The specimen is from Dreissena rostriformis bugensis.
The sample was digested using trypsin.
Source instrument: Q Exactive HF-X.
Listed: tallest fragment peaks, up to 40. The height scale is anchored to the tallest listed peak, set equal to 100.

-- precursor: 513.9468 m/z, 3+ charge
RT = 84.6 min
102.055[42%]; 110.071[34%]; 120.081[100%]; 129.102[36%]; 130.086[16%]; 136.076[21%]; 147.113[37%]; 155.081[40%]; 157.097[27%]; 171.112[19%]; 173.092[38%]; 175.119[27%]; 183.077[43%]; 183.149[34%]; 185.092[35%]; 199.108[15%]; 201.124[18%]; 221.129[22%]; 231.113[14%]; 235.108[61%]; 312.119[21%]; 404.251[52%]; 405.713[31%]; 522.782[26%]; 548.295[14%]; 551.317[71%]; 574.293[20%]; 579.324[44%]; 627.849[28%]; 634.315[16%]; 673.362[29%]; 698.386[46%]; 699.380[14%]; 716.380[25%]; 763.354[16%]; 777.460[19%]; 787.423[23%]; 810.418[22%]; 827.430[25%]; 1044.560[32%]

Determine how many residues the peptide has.
Its length is 14 residues.

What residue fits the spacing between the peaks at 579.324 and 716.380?
Gap 137.056: histidine (H), residue mass 137.059.

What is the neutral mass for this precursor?
1538.819 Da; that is (m/z − 1.00728) times 3.

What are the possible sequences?
SPTPLGSLAHQIYR
Estimated probability: 0.99

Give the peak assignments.
110.071 = imm. H, 136.076 = imm. Y, 157.097 = a2, 175.119 = y1, 185.092 = b2, 522.782 = y9 2+, 579.324 = y4, 627.849 = y11 2+, 716.380 = y5, 787.423 = y6, 1044.560 = y9